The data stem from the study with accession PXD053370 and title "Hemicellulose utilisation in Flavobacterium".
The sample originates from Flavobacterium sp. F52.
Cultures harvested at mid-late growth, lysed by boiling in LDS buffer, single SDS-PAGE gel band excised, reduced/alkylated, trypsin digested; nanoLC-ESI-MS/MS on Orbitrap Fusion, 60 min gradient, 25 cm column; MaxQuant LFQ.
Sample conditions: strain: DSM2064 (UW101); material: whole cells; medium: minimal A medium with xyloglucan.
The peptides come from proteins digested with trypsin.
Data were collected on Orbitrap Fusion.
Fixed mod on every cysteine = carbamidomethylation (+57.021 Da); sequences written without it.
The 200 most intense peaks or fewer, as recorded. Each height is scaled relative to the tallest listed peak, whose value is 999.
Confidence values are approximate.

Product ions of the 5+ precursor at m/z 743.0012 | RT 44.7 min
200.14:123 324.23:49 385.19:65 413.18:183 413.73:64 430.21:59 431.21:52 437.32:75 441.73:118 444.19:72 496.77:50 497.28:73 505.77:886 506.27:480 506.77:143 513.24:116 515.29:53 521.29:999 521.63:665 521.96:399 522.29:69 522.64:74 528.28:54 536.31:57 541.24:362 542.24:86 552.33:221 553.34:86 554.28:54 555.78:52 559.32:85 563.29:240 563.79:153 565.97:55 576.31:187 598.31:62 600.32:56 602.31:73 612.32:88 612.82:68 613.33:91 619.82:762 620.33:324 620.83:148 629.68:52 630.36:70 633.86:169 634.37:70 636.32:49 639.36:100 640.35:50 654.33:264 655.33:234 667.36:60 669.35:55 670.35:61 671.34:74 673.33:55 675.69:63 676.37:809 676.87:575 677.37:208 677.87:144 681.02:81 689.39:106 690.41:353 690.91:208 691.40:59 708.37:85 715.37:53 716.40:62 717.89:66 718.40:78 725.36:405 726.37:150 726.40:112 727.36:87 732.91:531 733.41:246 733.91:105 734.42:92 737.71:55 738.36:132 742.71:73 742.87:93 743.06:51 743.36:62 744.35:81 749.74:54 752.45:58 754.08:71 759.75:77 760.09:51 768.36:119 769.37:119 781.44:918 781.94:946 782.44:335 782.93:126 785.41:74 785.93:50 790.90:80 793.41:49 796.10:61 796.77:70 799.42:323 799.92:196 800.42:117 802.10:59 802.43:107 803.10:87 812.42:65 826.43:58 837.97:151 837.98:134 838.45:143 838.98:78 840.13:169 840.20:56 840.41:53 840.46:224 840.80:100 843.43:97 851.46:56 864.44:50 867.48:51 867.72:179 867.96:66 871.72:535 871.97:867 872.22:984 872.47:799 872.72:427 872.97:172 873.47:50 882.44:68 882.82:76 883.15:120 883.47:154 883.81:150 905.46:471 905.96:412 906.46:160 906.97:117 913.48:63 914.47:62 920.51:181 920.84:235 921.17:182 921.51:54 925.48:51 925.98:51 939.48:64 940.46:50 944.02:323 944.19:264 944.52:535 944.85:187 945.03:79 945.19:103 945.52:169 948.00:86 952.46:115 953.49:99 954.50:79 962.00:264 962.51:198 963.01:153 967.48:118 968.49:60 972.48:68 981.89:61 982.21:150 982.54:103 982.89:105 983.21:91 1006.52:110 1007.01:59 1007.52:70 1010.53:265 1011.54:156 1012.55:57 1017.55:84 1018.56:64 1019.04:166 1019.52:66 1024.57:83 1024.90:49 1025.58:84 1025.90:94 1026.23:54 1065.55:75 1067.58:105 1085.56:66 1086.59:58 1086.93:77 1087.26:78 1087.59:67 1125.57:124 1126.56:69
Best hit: NIPEWQIAIELQNKFPDLPLIIDPSHITGDRK, firm, 99%
Mods: none
Formula: C170H268N44O49
Calculated monoisotopic mass: 3709.9832 Da
Precursor error: -3.7 ppm
Share of listed intensity explained: 53%
Stretches of unproven order: N1-E4, E10-L11, Q12-K14, P16-D17, T28-K32
Interpreted peaks:
a2: 200.14
int LPL: 324.23
int PEW: 413.18
y7++: 413.73
y9-H2O++: 496.77
y9++: 505.77
y9++ isotope: 506.27
y9++ 2nd isotope: 506.77
y14+++: 521.29
y14+++ isotope: 521.63
y14+++ 2nd isotope: 521.96
int PDLPL: 536.31
int PEWQ: 541.24
int PEWQ isotope: 542.24
int PLIID: 552.33
int PLIID isotope: 553.34
y10-H2O++: 554.28
y10++: 563.29
y10++ isotope: 563.79
y5: 576.31
y11++: 619.82
y11++ isotope: 620.33
y11++ 2nd isotope: 620.83
y17+++: 629.68
int PEWQI: 654.33
y12-H2O++: 667.36
y12++: 676.37
y12++ isotope: 676.87
y12++ 2nd isotope: 677.37
y12++ 3rd isotope: 677.87
y6: 689.39
int PEWQIA: 725.36
int PEWQIA isotope: 726.37
y13++: 732.91
y13++ isotope: 733.41
y13++ 2nd isotope: 733.91
y13++ 3rd isotope: 734.42
b6: 768.36
b6 isotope: 769.37
y14++: 781.44
y14++ isotope: 781.94
y14++ 2nd isotope: 782.44
y21+++: 802.10
y21+++ isotope: 802.43
y15++: 837.98
y23+++: 882.82
y23+++ isotope: 883.15
y23+++ 2nd isotope: 883.47
y23+++ 3rd isotope: 883.81
y8: 913.48
y8 isotope: 914.47
y24+++: 920.51
y24+++ isotope: 920.84
y24+++ 2nd isotope: 921.17
y24+++ 3rd isotope: 921.51
y17++: 944.02
y25+++: 944.19
y25+++ isotope: 944.52
y25+++ 2nd isotope: 944.85
y25+++ 3rd isotope: 945.19
y26+++: 981.89
y26+++ isotope: 982.21
y26+++ 2nd isotope: 982.54
y26+++ 3rd isotope: 982.89
y9: 1010.53
y9 isotope: 1011.54
y9 2nd isotope: 1012.55
y18++: 1017.55
y27+++: 1024.57
y27+++ isotope: 1024.90
y28+++: 1086.59
y28+++ isotope: 1086.93
y28+++ 2nd isotope: 1087.26
y28+++ 3rd isotope: 1087.59
y10: 1125.57
y10 isotope: 1126.56